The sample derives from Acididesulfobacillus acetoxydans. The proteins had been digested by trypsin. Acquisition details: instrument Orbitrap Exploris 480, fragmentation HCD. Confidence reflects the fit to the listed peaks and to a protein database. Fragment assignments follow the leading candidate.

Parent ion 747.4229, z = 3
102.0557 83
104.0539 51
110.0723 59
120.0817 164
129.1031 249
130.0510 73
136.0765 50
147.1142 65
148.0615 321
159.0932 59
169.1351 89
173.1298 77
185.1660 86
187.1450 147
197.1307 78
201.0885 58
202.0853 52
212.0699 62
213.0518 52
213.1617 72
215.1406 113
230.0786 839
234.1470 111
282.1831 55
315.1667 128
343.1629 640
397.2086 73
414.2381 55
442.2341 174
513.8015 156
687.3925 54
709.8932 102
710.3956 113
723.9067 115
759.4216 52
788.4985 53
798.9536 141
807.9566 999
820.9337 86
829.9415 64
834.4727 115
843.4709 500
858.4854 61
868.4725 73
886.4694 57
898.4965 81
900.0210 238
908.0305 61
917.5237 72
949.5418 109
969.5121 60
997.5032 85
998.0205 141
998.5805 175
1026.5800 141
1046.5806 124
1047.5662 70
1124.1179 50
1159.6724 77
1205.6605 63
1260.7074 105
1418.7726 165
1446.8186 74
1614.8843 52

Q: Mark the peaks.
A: 807.9566 (y15++), 230.0786 (b2), 343.1629 (b3), 843.4709 (y16++), 129.1031 (y1-H2O), 900.0210 (y17++), 442.2341 (b4), 1418.7726 (y13), 187.1450 (int. TL-CO), 798.9536 (y15-H2O++), 315.1667 (a3), 1046.5806 (y9), 834.4727 (y16-H2O++), 215.1406 (int. TL), 710.3956 (y13++ isotope), 234.1470 (y2), 949.5418 (y18++), 1260.7074 (y11), 709.8932 (y13++), 169.1351 (int. PV-CO), 185.1660 (int. LV-CO), 102.0557 (immonium E), 197.1307 (int. PV), 1159.6724 (y10), 213.1617 (int. LV), 917.5237 (y8), 1047.5662 (b20++), 147.1142 (y1), 212.0699 (b2-H2O), 201.0885 (int. EA), 414.2381 (a4), 282.1831 (int. IAP), 788.4985 (y7), 1614.8843 (y15), 759.4216 (y14++), 213.0518 (b2-NH3), 202.0853 (a2)

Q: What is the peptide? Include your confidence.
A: DNLVIAPVGTTLEEAKELLSK
P(correct): 0.99

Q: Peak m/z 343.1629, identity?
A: m/z 343.1629: b3, the first 3 residues (DNL), charge 1+.

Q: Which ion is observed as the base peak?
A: m/z 807.9566, ion y15++, the last 15 residues (PVGTTLEEAKELLSK), charge 2+.

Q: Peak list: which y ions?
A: y1, y2, y7, y8, y9, y10, y11, y13, y14, y15, y16, y17 and y18.

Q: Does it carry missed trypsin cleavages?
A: n = 1; after K16.